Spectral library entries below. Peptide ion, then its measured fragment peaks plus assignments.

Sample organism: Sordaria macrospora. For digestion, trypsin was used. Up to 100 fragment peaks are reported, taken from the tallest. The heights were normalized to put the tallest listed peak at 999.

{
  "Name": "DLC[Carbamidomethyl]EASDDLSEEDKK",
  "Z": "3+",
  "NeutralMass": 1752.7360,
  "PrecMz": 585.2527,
  "peaks": {"1347.586": [92, "y12-H2O"], "1251.430": 20, "1236.554": [320, "y11"], "1218.546": [23, "y11-H2O"], "1165.515": [292, "y10"], "1147.488": 27, "1078.485": [130, "y9"], "1060.454": 14, "963.463": [153, "y8"], "962.343": 17, "891.340": 15, "848.431": [170, "y7"], "830.406": 13, "791.286": [18, "b7"], "763.313": [93, "y13^2"], "735.351": [423, "y6"], "717.327": 16, "700.297": 17, "683.308": [39, "y12^2"], "678.206": 72, "660.193": 22, "648.317": [76, "y5"], "630.312": [23, "y5-H2O"], "618.783": [64, "y11^2"], "589.234": [17, "b5"], "588.430": 11, "583.262": [25, "y10^2"], "574.243": 12, "519.276": [77, "y4"], "518.192": [18, "b4"], "500.164": 49, "482.231": [14, "y8^2"], "482.148": 10, "461.151": [41, "SEED internal"], "427.182": 12, "424.722": [18, "y7^2"], "403.173": 10, "390.233": [63, "y3"], "389.140": 64, "385.133": 10, "361.116": [158, "C[Carbamidomethyl]EA internal"], "318.093": [73, "SDD internal"], "298.140": 31, "290.080": [227, "C[Carbamidomethyl]E internal"], "275.207": [176, "y2"], "274.122": [11, "LC[Carbamidomethyl] internal"], "273.053": 16, "262.085": [143, "C[Carbamidomethyl]E-CO internal"], "257.196": [17, "y2-H2O"], "246.145": 19, "244.129": [25, "DK internal"], "229.118": [135, "b2"], "228.134": 31, "227.047": 15, "217.082": [18, "SE internal"], "203.066": [20, "SD internal"], "201.123": [999, "a2"], "199.071": [55, "SE-H2O internal"], "199.053": 18, "197.509": 13, "197.488": 11, "184.097": 12, "183.112": 83, "183.076": 17, "173.091": 17, "171.076": 20, "159.076": [12, "AS internal"], "156.102": 26, "147.113": [40, "y1"], "141.102": 41, "138.091": 11, "133.043": [241, "imm. C(cam)"], "130.086": [16, "y1-NH3"], "129.102": [86, "y1-H2O"], "126.484": 12}
}
Estimated confidence: 0.99

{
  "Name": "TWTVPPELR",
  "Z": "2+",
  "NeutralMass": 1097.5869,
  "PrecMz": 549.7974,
  "peaks": {"985.469": 40, "912.507": 478, "867.472": 59, "838.413": 44, "836.377": 43, "811.467": [471, "y7"], "799.416": 684, "737.310": 138, "710.409": [152, "y6"], "709.308": 54, "680.361": 40, "667.336": 46, "653.309": 32, "624.226": 376, "611.353": [622, "y5"], "611.258": 19, "596.234": 191, "587.375": 64, "568.255": 104, "564.627": 31, "554.248": 349, "541.278": [145, "precursor-NH3^2"], "536.229": 31, "514.294": [33, "y4"], "495.184": 35, "489.274": 47, "458.333": 109, "455.177": 467, "389.184": [40, "b3"], "371.170": [146, "b3-H2O"], "345.248": 135, "342.091": 103, "301.790": 81, "288.202": [84, "y2"], "288.135": [294, "b2"], "283.142": 71, "272.175": 743, "269.106": 44, "260.140": [270, "a2"], "259.122": 288, "255.149": 501, "254.114": 40, "246.180": 430, "245.075": 45, "235.109": 25, "233.164": 25, "232.140": 86, "228.170": 52, "227.154": 123, "213.159": 28, "211.145": 55, "210.127": 38, "203.101": 25, "201.123": 46, "200.143": 143, "187.086": 363, "186.125": 30, "185.166": 24, "185.094": 28, "183.149": 106, "177.102": 30, "175.119": [88, "y1"], "174.055": 129, "173.128": 47, "171.077": 23, "170.060": 983, "169.134": 53, "160.075": 128, "159.091": [999, "imm. W"], "147.113": 531, "144.081": 37, "143.117": 33, "141.102": 36, "136.075": 180, "134.045": 23, "132.081": 438, "130.086": 206, "129.102": 455, "129.066": 104, "126.467": 38, "126.445": 36, "120.081": 457, "110.072": 40, "102.055": [183, "imm. E"], "86.097": [851, "imm. L/I"], "84.081": 288, "84.045": [125, "imm. E-H2O"], "78.984": 32}
}
Estimated confidence: 0.90

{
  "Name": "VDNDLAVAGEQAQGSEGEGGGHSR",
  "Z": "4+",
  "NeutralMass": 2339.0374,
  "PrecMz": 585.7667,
  "peaks": {"1590.905": 31, "1338.573": [235, "y14-H2O"], "1228.533": [163, "y13"], "1157.503": [232, "y12"], "1140.454": [127, "y12-NH3"], "1030.423": 135, "1029.436": [868, "y11"], "1011.420": [78, "y11-H2O"], "972.411": [341, "y10"], "944.335": 99, "924.450": 113, "894.432": 45, "885.379": [310, "y9"], "867.374": [100, "y9-H2O"], "807.350": [112, "y17^2"], "798.398": [46, "b8"], "771.824": [85, "y16^2"], "756.339": [932, "y8"], "738.332": [37, "y8-H2O"], "727.368": [174, "b7"], "724.379": 300, "723.381": 180, "710.331": [172, "b7-NH3"], "699.320": [214, "y7"], "682.316": 94, "652.762": 36, "628.293": [512, "b6"], "614.769": [174, "y13^2"], "614.265": 35, "611.270": [337, "b6-NH3"], "610.290": [43, "b6-H2O"], "605.769": [34, "y13-H2O^2"], "597.248": 108, "593.256": 58, "583.267": 110, "579.248": [108, "y12^2"], "570.737": [233, "y12-NH3^2"], "570.273": [999, "y6"], "561.731": 56, "557.257": [80, "b5"], "556.273": 28, "529.222": 203, "515.218": [299, "y11^2"], "513.259": [215, "y5"], "512.196": 237, "506.215": [30, "y11-H2O^2"], "496.237": 40, "486.709": [67, "y10^2"], "458.187": [156, "DNDL internal"], "457.228": 29, "457.205": [81, "EQAQ internal"], "456.232": [137, "y4"], "444.174": [196, "b4"], "443.192": [68, "y9^2"], "442.154": 33, "441.161": 101, "434.188": [88, "y9-H2O^2"], "424.147": 42, "414.199": [86, "NDLA internal"], "413.165": 41, "399.214": [146, "y3"], "397.172": 46, "386.166": [210, "AGEQ internal"], "378.673": [77, "y8^2"], "368.155": 32, "362.694": 29, "345.104": [206, "DND internal"], "343.162": [134, "NDL internal"], "341.151": 28, "329.146": [82, "b3"], "328.160": [44, "QAQ internal"], "318.181": 45, "315.130": [196, "GEQ internal"], "311.133": [171, "b3-H2O"], "300.156": [82, "DLA internal"], "297.119": [36, "GEQ-H2O internal"], "284.199": [28, "LAV internal"], "275.135": 73, "262.151": [187, "y2"], "258.108": [232, "EQ internal"], "257.125": [41, "AQG internal"], "256.094": 96, "247.145": 73, "240.098": [153, "EQ-H2O internal"], "230.076": [128, "DN internal"], "219.149": 97, "217.082": [57, "SE internal"], "215.102": [87, "b2"], "202.082": [39, "DN-CO internal"], "200.103": [209, "QA internal"], "199.181": 42, "199.070": [29, "SE-H2O internal"], "187.107": [45, "a2"], "187.071": [312, "GE internal"], "185.128": [27, "LA internal"], "183.076": 115, "175.119": [138, "y1"], "171.113": [138, "AV internal"], "170.045": 33, "169.097": 51}
}
Estimated confidence: 0.99

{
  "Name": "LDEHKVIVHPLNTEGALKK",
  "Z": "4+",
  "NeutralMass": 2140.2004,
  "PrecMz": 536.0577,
  "peaks": {"2124.191": 56, "2028.118": [295, "y18"], "1895.097": [50, "y17-H2O"], "1478.817": [253, "b13-H2O"], "1452.813": 101, "1450.820": 46, "1419.828": [26, "y13"], "1395.774": [404, "b12"], "1367.799": 35, "1281.733": [121, "b11"], "1253.742": [385, "a11"], "1207.696": [40, "y11"], "1189.695": 41, "1168.650": [103, "b10"], "1071.601": [341, "b9"], "1070.617": [134, "y10"], "1053.599": [149, "b9-H2O"], "1043.612": 84, "985.565": 15, "973.569": [49, "y9"], "959.526": 21, "958.499": 151, "934.540": [122, "b8"], "877.963": 20, "860.487": [247, "y8"], "843.472": [126, "y8-NH3"], "842.452": 75, "841.951": [14, "b15^2"], "835.472": [64, "b7"], "825.472": 82, "824.505": 21, "821.442": 71, "760.463": 19, "749.418": 115, "748.920": [57, "b13^2"], "747.453": 33, "746.438": [96, "y7"], "740.414": [80, "b13-NH3^2"], "722.385": [145, "b6"], "714.447": 31, "704.360": 18, "698.893": 108, "671.370": 27, "671.047": 48, "645.394": [165, "y6"], "642.354": 31, "641.872": 37, "627.383": [55, "y6-H2O"], "626.360": 14, "623.317": [87, "b5"], "609.300": 26, "595.694": 54, "591.288": 16, "577.385": 83, "570.835": 31, "528.290": 20, "526.813": [22, "y10-H2O^2"], "522.808": 24, "516.351": [999, "y5"], "510.236": [54, "DEHK internal"], "498.343": 27, "495.223": [67, "b4"], "487.278": 18, "467.225": [35, "a4"], "466.270": 47, "465.935": [21, "b12^3"], "459.330": [81, "y4"], "449.288": [35, "VIVH internal"], "436.237": 19, "426.235": [40, "PLNT internal"], "408.222": 78, "388.295": [128, "y3"], "382.139": [49, "DEH internal"], "361.697": [17, "b6^2"], "357.729": 28, "350.221": [35, "IVH internal"], "325.187": [128, "PLN internal"], "297.191": 14, "275.208": [192, "y2"], "267.109": [63, "EH internal"], "266.163": [42, "HK internal"], "258.111": [18, "EGA internal"], "257.199": [50, "y2-H2O"], "249.098": [53, "EH-H2O internal"], "242.188": [139, "LK internal"], "242.152": [15, "GAL internal"], "237.136": [47, "VH internal"], "235.120": [33, "HP internal"], "231.099": [32, "TE internal"], "230.169": [21, "y4^2"], "229.119": [112, "b2"], "211.145": [84, "PL internal"], "203.104": [30, "TE-CO internal"], "201.124": [55, "a2"], "198.530": 15, "198.088": 13, "185.165": 14, "183.149": [136, "PL-CO internal"], "183.113": 65, "147.109": 123}
}
Estimated confidence: 0.99